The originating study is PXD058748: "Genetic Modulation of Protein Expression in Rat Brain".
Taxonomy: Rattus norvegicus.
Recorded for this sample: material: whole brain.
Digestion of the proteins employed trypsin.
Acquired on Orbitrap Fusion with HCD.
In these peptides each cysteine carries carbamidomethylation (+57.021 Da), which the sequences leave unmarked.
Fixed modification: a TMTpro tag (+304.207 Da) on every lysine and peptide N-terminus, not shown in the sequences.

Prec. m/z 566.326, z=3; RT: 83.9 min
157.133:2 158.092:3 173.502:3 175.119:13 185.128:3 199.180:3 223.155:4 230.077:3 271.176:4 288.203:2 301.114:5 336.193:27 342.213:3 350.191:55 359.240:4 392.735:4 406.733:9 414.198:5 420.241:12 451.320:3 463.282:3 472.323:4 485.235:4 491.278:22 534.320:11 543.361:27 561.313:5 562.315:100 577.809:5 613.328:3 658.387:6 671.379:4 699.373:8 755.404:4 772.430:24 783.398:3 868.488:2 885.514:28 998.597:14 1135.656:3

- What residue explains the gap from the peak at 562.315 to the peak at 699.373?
  The two peaks differ by 137.058; this matches histidine (H), residue mass 137.059.

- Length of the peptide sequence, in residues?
  A total of 13 residues.

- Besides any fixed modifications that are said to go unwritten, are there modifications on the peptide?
  No, nothing to report.

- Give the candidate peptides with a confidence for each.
  * DAAHLLNDALAIR, 99%

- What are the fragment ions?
    157.133 internal AL-CO
  158.092 y1-NH3
  175.119 y1
  185.128 internal AL
  230.077 internal ND
  271.176 y2-NH3
  288.203 y2
  301.114 internal NDA
  342.213 y3-NH3
  350.191 b4²⁺
  359.240 y3
  406.733 b5²⁺
  414.198 internal LNDA
  420.241 b1
  472.323 y4
  491.278 b2
  534.320 a3
  543.361 y5
  562.315 b3
  577.809 b8²⁺
  613.328 b9²⁺
  658.387 y6
  671.379 a4
  699.373 b4
  755.404 y7-NH3
  772.430 y7
  868.488 y8-NH3
  885.514 y8
  998.597 y9
  1135.656 y10